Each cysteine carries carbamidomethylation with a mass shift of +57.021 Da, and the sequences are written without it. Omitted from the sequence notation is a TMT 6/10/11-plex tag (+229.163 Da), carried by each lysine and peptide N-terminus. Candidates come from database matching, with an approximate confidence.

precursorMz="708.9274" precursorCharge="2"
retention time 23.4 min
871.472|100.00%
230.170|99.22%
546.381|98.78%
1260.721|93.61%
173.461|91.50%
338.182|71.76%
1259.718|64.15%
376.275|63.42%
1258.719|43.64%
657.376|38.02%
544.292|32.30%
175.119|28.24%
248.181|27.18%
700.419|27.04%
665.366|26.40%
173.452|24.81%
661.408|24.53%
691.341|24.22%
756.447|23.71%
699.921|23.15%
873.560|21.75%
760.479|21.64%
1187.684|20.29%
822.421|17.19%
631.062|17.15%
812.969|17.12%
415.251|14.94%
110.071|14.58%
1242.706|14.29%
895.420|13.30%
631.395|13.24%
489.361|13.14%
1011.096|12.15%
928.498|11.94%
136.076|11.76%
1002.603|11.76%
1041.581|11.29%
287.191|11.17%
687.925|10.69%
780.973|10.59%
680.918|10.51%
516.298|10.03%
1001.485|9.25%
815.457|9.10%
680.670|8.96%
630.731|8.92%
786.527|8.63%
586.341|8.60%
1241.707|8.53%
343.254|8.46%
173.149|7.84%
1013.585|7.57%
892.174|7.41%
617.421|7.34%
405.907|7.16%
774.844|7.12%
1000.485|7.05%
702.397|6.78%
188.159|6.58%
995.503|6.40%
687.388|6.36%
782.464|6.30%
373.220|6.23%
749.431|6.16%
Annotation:
- b6, 871.472
- whole tag, 230.170
- y3, 546.381
- y1, 376.275
- b4, 657.376
- b3, 544.292
- p-NH3^2, 700.419
- y4, 661.408
- b5, 756.447
- p-H2O^2, 699.921
- y6, 873.560
- y5, 760.479
- b2, 415.251
- y2, 489.361
- b7, 928.498
- y7, 1002.603
- b8, 1041.581
- b1, 287.191
- a3, 516.298
- a8, 1013.585
Candidates:
1. GQELVDGLK, 0.99
Modified residues: only the fixed ones; Chemical formula: C57[13C]8H111N13[15N]2O19; Bond coverage: 8 of 8; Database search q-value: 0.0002

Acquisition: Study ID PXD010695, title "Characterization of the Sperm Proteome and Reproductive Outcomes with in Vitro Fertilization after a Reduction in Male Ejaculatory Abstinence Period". The sample was taken from Homo sapiens. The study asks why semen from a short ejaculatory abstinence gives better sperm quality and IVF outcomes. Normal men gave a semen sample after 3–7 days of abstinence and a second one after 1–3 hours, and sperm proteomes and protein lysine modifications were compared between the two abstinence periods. Conditions of this sample: material: sperm from semen; clinical group: normal. Cleavage enzyme: trypsin. Instrument = Orbitrap Fusion; fragmentation = HCD.